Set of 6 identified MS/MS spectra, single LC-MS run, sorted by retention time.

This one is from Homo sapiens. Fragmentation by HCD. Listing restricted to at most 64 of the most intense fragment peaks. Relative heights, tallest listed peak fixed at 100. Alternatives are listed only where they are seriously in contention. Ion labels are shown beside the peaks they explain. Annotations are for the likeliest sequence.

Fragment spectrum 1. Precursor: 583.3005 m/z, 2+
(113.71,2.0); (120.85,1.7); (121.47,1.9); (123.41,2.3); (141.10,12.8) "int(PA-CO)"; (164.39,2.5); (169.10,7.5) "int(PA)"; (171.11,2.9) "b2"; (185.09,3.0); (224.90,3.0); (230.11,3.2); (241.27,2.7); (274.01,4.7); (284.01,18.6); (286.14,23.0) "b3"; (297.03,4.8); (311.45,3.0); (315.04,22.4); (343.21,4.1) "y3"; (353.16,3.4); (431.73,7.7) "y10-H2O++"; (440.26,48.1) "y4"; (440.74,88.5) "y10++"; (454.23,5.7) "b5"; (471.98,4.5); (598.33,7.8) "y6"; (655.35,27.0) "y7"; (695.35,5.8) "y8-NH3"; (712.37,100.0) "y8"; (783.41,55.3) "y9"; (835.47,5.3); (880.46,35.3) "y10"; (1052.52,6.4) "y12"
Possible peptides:
- LGDPAGGGTPPAR (99%)
Mass error: -2.0 ppm

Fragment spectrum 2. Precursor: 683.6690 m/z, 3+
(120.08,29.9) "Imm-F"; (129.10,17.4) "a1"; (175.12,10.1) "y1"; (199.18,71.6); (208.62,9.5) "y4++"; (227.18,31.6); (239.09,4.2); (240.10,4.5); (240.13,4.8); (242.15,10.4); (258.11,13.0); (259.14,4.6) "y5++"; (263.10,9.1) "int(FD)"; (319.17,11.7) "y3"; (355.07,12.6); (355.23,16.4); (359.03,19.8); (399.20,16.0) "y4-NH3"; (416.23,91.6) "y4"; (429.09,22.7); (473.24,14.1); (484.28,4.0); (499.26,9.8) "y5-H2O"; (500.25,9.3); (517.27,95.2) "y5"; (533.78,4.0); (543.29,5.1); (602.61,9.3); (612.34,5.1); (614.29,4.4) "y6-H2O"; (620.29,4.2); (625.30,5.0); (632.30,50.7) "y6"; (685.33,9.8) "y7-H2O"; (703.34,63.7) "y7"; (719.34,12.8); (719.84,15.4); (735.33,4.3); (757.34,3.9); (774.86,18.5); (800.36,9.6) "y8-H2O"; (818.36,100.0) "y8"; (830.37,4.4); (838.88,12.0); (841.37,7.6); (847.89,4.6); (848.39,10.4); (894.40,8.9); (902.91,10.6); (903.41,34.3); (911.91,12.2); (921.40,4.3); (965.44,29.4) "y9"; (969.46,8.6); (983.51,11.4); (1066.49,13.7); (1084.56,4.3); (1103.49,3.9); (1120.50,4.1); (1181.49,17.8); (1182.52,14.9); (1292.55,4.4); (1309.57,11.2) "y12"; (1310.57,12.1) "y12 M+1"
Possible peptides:
- (+43.01)-LRALSRQDTFDADTPGSR (90%)
Mass error: -9.0 ppm

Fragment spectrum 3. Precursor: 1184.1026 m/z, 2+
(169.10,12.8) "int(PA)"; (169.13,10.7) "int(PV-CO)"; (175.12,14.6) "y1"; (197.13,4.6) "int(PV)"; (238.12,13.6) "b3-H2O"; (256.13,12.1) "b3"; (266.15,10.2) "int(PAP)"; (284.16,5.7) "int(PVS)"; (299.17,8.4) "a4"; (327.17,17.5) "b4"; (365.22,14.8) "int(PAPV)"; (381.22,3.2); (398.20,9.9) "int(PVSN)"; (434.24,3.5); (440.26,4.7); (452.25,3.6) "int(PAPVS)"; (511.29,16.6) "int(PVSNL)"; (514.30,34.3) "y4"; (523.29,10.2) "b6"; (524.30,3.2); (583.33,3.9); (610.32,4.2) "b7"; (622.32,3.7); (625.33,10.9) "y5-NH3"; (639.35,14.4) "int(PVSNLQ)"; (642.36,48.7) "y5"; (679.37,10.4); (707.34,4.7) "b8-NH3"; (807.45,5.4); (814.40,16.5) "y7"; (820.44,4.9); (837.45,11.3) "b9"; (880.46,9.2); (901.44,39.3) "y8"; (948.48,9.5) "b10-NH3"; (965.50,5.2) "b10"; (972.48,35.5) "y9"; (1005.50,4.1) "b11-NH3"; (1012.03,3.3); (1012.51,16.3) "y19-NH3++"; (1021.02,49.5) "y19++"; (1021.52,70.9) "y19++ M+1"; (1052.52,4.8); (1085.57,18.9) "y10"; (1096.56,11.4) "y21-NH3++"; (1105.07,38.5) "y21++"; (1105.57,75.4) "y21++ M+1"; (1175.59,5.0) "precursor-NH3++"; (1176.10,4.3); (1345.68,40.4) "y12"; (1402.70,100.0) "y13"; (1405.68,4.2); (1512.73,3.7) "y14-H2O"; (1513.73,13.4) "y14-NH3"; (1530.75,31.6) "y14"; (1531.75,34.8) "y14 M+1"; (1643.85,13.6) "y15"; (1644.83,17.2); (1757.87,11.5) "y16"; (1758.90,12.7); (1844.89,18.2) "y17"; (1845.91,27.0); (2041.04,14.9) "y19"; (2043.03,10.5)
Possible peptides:
- ASPAPVSNLQGPYLASGDQPLER (99%)
Mass error: +1.7 ppm

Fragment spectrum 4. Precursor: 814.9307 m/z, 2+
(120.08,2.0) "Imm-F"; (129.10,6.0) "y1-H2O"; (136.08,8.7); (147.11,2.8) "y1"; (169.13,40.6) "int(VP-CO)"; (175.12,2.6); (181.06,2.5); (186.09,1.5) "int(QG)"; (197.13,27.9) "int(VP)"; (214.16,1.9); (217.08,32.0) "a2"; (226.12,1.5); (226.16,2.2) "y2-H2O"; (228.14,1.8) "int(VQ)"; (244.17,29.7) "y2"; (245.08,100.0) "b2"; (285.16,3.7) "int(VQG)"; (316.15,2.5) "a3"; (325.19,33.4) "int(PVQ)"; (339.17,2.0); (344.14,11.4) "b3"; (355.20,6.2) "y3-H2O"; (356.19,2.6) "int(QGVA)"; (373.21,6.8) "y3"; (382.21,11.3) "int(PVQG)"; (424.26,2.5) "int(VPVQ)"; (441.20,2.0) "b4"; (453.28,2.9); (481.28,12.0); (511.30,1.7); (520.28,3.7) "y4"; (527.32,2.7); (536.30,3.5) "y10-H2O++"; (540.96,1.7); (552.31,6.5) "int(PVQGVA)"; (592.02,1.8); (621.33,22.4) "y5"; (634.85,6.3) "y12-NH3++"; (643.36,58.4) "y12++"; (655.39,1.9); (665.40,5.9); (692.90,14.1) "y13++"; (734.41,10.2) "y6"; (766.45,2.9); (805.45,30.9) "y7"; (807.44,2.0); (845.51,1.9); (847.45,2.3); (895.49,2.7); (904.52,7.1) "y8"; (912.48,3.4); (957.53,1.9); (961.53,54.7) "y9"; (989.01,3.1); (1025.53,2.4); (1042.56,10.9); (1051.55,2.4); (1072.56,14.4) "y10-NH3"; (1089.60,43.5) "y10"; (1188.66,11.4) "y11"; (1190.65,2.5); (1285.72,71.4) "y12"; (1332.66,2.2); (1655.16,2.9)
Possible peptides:
- DEVPVQGVAITFEPK (99%)
Mass error: +0.7 ppm

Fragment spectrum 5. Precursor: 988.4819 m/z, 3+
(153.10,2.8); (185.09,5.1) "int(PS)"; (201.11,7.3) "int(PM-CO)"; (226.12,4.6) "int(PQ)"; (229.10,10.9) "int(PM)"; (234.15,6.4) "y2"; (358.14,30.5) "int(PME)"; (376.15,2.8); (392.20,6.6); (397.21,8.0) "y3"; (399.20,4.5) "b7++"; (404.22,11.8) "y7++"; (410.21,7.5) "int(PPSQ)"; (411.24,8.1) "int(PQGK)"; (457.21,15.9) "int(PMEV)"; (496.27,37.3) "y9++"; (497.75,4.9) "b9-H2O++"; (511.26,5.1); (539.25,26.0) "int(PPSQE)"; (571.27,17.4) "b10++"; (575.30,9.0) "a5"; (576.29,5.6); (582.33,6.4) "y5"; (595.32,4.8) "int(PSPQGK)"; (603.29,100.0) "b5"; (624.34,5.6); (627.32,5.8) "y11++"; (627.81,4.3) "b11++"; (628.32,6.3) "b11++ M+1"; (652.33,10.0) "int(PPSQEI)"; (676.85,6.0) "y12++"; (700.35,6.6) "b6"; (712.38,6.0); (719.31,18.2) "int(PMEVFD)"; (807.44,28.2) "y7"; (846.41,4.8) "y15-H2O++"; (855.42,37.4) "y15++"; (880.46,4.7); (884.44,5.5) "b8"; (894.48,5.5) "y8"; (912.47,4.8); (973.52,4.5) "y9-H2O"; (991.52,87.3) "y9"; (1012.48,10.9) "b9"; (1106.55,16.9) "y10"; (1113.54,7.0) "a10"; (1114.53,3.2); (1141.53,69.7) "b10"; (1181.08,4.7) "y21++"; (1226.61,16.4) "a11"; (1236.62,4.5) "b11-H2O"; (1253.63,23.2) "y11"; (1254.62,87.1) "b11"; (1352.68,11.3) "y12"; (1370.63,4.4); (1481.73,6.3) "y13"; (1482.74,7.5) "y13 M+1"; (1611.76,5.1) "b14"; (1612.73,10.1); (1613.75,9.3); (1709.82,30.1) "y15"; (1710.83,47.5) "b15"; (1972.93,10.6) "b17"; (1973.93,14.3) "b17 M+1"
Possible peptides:
- (+42.01)-SRGPYPPSQEIPMEVFDPSPQGKYSK (99%)
Mass error: +2.3 ppm

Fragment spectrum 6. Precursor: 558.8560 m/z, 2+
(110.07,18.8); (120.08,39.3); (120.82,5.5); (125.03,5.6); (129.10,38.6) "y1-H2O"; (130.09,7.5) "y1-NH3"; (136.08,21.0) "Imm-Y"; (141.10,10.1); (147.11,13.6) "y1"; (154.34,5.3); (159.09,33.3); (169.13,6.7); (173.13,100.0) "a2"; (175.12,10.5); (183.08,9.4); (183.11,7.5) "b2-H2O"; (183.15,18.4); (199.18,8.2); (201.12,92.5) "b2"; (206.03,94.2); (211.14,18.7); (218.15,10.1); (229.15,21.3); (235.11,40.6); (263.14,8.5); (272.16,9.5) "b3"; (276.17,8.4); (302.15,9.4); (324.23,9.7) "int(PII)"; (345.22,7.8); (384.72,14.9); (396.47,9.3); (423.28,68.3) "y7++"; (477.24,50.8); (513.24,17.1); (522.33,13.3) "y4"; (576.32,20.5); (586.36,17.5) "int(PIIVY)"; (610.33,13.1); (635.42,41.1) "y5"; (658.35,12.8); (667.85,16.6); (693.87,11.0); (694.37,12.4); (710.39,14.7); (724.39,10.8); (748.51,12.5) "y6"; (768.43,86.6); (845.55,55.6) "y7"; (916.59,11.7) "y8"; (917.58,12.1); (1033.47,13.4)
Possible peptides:
- SLAPIIVYIK (99%)
Mass error: +1.8 ppm